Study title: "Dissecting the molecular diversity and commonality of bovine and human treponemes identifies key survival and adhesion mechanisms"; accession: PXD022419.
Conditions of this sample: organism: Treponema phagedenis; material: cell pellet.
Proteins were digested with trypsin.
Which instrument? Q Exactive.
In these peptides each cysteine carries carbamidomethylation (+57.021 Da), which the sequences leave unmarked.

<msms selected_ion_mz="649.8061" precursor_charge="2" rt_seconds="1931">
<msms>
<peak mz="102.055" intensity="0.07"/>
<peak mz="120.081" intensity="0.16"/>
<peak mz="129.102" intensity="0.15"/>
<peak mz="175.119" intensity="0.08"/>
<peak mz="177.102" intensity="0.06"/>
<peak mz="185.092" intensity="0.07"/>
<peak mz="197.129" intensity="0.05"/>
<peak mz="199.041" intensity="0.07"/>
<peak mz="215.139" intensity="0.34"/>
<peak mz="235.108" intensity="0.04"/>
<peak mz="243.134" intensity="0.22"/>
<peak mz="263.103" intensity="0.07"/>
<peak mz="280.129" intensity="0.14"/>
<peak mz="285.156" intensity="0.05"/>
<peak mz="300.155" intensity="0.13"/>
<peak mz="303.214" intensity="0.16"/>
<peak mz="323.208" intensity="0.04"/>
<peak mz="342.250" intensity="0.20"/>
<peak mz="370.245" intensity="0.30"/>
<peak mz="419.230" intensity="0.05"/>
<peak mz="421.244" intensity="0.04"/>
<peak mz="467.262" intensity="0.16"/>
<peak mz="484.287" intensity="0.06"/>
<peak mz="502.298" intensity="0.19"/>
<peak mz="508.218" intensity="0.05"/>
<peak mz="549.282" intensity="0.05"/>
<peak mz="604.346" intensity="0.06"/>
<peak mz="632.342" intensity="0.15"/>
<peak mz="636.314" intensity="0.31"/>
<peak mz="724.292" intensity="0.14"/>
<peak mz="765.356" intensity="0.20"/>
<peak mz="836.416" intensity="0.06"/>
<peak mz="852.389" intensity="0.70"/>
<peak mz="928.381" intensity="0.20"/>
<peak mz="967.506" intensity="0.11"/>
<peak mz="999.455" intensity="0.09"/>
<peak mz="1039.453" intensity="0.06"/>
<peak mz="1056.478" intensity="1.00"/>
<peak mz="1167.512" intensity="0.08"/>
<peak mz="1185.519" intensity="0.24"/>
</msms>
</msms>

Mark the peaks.
303.21 is y2, 549.28 is y4, 636.31 is y5, 765.36 is y6, 852.39 is y7, 999.46 is y8, 1056.48 is y9, 1185.52 is y10, 243.13 is b2, 300.16 is b3, 129.10 is y1-18, 1039.45 is y9-17, 1167.51 is y10-18, 215.14 is a2, 235.11 is internal FS, 102.06 is immonium E, 120.08 is immonium F

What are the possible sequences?
1. LEGFSESMDRK: 99%

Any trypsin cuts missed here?
Uncut after R10; total 1.

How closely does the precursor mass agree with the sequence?
The m/z calculates to 649.8059, so the error is +0.3 ppm.

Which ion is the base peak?
The ion y9 accounts for m/z 1056.478: the last 9 residues (GFSESMDRK), charge 1+.

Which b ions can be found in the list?
b2 and b3.